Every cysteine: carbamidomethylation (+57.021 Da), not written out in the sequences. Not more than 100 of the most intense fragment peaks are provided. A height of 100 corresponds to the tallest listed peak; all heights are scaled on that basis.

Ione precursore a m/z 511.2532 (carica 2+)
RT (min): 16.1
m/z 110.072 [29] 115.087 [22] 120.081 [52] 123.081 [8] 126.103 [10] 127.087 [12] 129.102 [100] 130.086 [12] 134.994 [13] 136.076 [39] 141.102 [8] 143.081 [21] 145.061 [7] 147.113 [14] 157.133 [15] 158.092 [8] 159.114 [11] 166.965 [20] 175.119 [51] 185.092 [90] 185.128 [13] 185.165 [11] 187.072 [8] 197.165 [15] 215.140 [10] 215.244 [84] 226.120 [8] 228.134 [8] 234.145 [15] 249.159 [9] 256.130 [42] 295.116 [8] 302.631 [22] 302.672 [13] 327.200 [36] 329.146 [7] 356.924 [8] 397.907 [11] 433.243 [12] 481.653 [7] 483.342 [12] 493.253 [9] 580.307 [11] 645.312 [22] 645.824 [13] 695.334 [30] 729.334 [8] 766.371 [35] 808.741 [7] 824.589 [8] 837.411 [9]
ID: [+42.0106]-AAAADFAQSK
Probability correct: 0.99
Modified residues: acetylation on the N-terminus | From protein: tRNA-binding domain-containing protein (BRADI_2g53530v3, A0A2K2DFT3) | Protein's organism: Brachypodium distachyon | Order taken from the database: A1-A2, A7-Q8
Peak labels: 120.081 [F immonium], 129.102 [y1-H2O], 130.086 [y1-NH3], 147.113 [y1], 185.092 [b2], 228.134 [a3], 234.145 [y2], 256.130 [b3], 329.146 [int. AAAD], 433.243 [y4], 580.307 [y5], 695.334 [y6], 766.371 [y7], 837.411 [y8]

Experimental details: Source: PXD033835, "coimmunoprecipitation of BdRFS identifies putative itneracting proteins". The sample under study is from Brachypodium distachyon. Sample details: material: leaf; health: healthy; extract: co-immunoprecipitation eluate, in-gel trypsin digest. Proteins were cut into peptides with trypsin. The measurements used Q Exactive HF as the mass spectrometer and HCD for fragmentation.